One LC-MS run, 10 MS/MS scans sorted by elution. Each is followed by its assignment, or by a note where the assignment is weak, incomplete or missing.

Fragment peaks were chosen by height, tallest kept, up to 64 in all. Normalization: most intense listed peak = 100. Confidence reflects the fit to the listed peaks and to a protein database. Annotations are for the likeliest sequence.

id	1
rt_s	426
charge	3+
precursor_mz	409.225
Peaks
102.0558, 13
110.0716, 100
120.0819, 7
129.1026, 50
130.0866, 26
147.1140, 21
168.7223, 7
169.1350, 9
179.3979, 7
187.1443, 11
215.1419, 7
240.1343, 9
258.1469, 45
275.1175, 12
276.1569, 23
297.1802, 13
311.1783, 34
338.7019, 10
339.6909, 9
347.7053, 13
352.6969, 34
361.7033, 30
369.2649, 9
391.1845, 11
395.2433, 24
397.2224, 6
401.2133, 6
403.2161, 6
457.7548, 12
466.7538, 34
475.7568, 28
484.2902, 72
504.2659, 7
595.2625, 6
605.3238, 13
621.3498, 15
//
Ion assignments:
y1 147.11
y2 276.16
y3 391.18
y4 504.27
y5 605.32
b3 369.26
b4 484.29
b5 621.35
b5^2+ 311.18
b6^2+ 361.70
b8^2+ 475.76
y1-H2O 129.10
y1-NH3 130.09
y2-H2O 258.15
b6-H2O^2+ 352.70
b8-H2O^2+ 466.75
int. TL-CO 187.14
int. TL 215.14
imm(E) 102.06
imm(H) 110.07
Peptide call: RVIDHTLDEK, probability 99%
Chemical formula: C52H88N16O18; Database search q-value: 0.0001

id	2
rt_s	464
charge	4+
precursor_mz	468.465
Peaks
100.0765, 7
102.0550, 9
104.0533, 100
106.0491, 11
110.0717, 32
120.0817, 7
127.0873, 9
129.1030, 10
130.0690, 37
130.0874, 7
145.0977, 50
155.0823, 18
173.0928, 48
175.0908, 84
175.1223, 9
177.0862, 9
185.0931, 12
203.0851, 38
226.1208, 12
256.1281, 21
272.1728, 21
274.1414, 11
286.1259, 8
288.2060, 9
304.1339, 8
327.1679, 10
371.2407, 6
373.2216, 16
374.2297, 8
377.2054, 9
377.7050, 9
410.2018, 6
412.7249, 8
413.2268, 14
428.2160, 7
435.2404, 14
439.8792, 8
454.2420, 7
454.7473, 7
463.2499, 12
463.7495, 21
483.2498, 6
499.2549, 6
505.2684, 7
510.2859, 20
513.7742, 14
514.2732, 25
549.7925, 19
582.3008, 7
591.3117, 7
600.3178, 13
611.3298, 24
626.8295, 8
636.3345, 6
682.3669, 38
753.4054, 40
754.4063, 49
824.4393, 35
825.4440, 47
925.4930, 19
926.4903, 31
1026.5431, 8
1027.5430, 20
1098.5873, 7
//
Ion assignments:
y1 175.12
y2 288.21
y3 435.24
y3-CH4SO 371.24
imm(E) 102.06
imm(M) 104.05
imm(H) 110.07
imm(F) 120.08
Peptide call: NEVFHM(ox)HHSETAM(ox)LR, probability 60%

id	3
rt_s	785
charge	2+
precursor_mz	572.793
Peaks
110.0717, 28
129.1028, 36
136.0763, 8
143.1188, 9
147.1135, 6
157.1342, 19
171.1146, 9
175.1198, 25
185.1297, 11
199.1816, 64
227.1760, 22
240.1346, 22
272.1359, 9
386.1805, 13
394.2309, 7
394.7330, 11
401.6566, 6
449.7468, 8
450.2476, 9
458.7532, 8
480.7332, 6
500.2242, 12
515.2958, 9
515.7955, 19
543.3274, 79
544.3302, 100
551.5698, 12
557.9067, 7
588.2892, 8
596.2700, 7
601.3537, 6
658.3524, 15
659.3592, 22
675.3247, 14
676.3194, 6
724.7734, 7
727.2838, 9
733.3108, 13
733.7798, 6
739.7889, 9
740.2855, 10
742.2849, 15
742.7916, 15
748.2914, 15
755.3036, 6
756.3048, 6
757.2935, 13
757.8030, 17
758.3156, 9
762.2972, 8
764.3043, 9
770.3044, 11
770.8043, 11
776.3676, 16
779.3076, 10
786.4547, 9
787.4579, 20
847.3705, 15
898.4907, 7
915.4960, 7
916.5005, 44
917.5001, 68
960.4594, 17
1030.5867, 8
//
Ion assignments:
y1 175.12
y4 596.27
y6 847.37
y7 960.46
y7^2+ 480.73
b2 185.13
a2 157.13
imm(H) 110.07
imm(Y) 136.08
Peptide call: AILNHEEYR, probability 90%
Chemical formula: C50H77N15O16; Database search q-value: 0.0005

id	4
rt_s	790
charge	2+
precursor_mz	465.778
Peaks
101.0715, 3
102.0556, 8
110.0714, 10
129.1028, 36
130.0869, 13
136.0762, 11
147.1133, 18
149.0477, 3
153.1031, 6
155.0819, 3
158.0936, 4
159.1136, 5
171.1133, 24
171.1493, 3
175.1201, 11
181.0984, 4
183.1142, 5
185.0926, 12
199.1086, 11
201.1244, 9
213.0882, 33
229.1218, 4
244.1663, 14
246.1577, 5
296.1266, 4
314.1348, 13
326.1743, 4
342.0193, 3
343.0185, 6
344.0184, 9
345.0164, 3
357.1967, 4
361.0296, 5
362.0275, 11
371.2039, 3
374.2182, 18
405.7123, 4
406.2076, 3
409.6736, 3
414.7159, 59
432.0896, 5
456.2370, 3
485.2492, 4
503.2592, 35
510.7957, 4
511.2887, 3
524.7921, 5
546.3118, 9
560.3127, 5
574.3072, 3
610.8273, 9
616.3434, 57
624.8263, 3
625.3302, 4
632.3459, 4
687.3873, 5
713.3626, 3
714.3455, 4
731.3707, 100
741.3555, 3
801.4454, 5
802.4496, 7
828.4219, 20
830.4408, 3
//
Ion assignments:
y1 147.11
y2 244.17
y6 632.35
y8 802.45
b6 574.31
b7 687.39
y1-H2O 129.10
y1-NH3 130.09
b2-NH3 183.11
a6 546.31
Peptide call: KAVSGMLPK, probability 90%
Chemical formula: C41H75N11O11S; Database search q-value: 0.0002
Apparently also in the isolation window: TPDLEQAR (2+), giving y1 175.12, b2 199.11, y2 246.16, b3 314.13, y3 374.22, y4 503.26, y5 616.34, y6 731.37, y7 828.42

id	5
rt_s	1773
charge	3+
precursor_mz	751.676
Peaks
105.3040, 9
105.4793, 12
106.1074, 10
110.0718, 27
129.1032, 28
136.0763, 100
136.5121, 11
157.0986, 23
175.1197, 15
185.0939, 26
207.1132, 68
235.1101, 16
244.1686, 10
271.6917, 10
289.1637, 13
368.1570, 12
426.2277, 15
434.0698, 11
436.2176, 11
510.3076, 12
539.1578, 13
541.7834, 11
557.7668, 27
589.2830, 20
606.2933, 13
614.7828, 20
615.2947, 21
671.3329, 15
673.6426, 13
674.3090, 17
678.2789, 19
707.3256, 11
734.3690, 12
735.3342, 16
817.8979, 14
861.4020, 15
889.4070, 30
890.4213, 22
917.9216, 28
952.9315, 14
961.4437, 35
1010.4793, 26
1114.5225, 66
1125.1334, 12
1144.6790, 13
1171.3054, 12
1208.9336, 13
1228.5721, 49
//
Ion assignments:
y1 175.12
y2 289.16
y3 426.23
y4 589.28
y6 889.41
y8 1114.52
y8^2+ 557.77
y9 1228.57
y9^2+ 614.78
y10^2+ 671.33
y14^2+ 917.92
y15^2+ 961.44
y16^3+ 673.64
b2 235.11
y5-NH3 735.33
y5-NH3^2+ 368.16
y15-NH3^2+ 952.93
a2 207.11
int. PS-CO 157.10
int. PS 185.09
int. PSNSEY 678.28
imm(H) 110.07
imm(Y) 136.08
Peptide call: AYPSNSEYINPQHYYHNR, probability 99%
Chemical formula: C101H137N29O31; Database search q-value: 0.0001

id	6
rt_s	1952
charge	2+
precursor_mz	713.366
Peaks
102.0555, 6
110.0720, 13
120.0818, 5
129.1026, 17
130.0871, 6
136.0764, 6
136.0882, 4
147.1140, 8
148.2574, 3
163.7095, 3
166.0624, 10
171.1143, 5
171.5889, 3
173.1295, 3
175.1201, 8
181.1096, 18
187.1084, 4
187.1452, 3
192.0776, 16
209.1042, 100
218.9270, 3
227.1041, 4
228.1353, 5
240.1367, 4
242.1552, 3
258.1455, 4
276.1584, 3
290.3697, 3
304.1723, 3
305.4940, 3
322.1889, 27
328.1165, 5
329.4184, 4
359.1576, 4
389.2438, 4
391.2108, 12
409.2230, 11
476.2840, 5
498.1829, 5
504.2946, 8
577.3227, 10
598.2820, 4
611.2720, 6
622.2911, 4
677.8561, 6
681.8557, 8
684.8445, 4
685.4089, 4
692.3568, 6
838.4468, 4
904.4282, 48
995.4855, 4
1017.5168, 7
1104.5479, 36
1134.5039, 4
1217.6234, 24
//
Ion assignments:
y1 147.11
y2 276.16
y3 389.24
y5 577.32
y6 692.36
y8 904.43
y9 1017.52
y10 1104.55
y11 1217.62
y12^2+ 677.86
b2 209.10
b3 322.19
b4 409.22
y1-H2O 129.10
y1-NH3 130.09
y2-H2O 258.15
b4-H2O 391.21
b5-H2O 504.29
a2 181.11
int. PDD 328.12
imm(E) 102.06
imm(H) 110.07
Peptide call: AHISLPDDTSLEK, probability 99%
Chemical formula: C61H100N16O23; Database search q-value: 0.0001

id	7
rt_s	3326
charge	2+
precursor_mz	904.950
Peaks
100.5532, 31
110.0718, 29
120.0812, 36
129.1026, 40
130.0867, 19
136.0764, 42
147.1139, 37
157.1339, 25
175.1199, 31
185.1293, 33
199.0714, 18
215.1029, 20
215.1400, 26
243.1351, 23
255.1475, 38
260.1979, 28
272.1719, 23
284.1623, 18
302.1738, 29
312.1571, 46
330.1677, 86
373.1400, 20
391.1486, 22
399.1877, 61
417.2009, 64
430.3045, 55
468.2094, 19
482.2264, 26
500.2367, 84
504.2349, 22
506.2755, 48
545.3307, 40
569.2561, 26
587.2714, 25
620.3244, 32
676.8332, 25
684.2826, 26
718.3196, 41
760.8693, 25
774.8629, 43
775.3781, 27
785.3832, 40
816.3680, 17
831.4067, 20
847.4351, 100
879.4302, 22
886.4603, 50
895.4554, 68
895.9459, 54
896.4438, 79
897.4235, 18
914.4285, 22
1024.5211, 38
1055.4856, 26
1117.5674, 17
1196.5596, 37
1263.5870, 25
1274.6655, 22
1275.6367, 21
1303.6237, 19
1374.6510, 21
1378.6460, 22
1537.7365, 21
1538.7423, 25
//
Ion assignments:
y1 175.12
y2 272.17
y4 506.28
y7 895.46
y8 1024.52
y10 1196.56
y11^2+ 676.83
y14^2+ 847.44
b2 215.10
b7 785.38
b8 914.43
b11 1303.62
b12 1374.65
b13 1537.74
y2-NH3 255.15
a11 1275.64
p-H2O^2+ 895.95
p-NH3^2+ 896.44
imm(F) 120.08
imm(Y) 136.08
b13 iso1 1538.74
Peptide call: DVLERGDEFLEAYPR, probability 99%
Chemical formula: C80H121N21O27; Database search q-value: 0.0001

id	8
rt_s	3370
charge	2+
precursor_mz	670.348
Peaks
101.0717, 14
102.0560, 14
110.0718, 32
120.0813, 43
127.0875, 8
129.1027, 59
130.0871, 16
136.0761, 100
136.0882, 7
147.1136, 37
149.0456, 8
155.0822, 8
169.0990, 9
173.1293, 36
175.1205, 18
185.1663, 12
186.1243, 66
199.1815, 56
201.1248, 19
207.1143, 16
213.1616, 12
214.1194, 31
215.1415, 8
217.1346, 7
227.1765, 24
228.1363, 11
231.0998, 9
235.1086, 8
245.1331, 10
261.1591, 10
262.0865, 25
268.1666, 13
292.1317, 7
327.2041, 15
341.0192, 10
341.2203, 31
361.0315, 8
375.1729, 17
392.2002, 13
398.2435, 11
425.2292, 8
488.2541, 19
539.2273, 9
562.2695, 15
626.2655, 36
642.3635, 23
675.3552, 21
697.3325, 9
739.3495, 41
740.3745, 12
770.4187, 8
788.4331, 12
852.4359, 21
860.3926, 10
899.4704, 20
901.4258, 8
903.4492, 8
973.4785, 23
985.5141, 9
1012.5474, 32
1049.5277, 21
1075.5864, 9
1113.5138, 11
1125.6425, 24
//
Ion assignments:
y1 147.11
y2 261.16
y3 392.20
y4 539.23
y5 626.27
y6 739.35
y7 852.44
y9 1113.51
b2 227.18
b3 341.22
b4 488.25
y1-H2O 129.10
y1-NH3 130.09
y3-NH3 375.17
y5-CH4SO 562.27
y6-CH4SO 675.36
y7-CH4SO 788.43
a2 199.18
Peptide call: LLNM(ox)ILSM(ox)MNK, probability 98%
Chemical formula: C56H102N14O17S3; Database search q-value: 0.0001

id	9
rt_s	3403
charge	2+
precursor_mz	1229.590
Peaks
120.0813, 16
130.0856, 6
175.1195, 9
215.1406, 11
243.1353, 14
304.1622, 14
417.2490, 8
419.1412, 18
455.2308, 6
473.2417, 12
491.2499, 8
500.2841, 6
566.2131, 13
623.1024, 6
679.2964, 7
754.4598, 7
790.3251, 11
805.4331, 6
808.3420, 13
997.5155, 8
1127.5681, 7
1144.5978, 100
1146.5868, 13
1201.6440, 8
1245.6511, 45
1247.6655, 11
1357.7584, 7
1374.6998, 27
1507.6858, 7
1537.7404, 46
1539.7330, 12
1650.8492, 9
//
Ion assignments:
y1 175.12
y2 304.16
y3 417.25
y10 1144.60
y11 1245.65
y12 1374.70
y13 1537.74
y14 1650.85
b2 243.14
b4 491.25
b7 808.34
y10-NH3 1127.57
b4-H2O 473.24
b7-H2O 790.33
b13-H2O 1507.69
a2 215.14
int. TSDD 419.14
imm(F) 120.08
Peptide call: EIFTSDDIYETPNTNSTLIER, probability 99%
Chemical formula: C106H164N26O41; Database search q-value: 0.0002

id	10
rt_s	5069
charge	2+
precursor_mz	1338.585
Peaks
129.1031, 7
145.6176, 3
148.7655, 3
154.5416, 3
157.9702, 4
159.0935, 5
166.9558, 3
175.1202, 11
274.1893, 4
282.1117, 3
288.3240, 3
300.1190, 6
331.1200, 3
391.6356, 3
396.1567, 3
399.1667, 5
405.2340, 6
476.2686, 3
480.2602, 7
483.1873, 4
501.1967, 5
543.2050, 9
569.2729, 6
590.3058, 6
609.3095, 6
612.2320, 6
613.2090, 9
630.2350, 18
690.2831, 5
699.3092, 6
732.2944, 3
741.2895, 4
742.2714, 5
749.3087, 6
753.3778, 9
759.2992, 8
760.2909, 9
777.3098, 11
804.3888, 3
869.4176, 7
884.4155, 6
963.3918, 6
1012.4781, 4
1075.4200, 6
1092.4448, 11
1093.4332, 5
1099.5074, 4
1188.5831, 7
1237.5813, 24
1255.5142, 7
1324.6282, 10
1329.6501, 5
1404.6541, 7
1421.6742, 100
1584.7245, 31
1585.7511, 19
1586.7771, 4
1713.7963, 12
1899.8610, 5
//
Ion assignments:
y1 175.12
y2 274.19
y3 405.23
y4 476.27
y5 590.31
y6 753.38
y7 884.42
y8 1012.48
y10 1237.58
y11 1324.63
y12 1421.67
y13 1584.72
y14 1713.80
y15 1899.86
b3 300.12
b5 501.20
b6 630.24
b7 777.31
b8 963.39
b9 1092.44
b10 1255.51
y12-NH3 1404.65
b3-H2O 282.11
b5-H2O 483.19
b6-H2O 612.23
b6-NH3 613.21
b7-H2O 759.30
b7-NH3 760.29
b9-NH3 1075.42
int. PDSNE 543.21
imm(W) 159.09
Peptide call: SPDSNEFWEYPSPQQMYNAMVR, probability 99%
Chemical formula: C118H166N30O38S2; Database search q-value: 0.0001

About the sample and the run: Source organism: Saccharomyces cerevisiae. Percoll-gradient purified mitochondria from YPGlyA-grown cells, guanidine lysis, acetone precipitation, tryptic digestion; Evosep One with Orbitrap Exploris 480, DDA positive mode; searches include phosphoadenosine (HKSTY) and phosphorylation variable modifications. Sample details: material: mitochondria; genotype: fmp40 deletion; method: Orbitrap Exploris 480, DDA positive mode. Protease for the digest: trypsin. The technique used to fragment the peptides was HCD.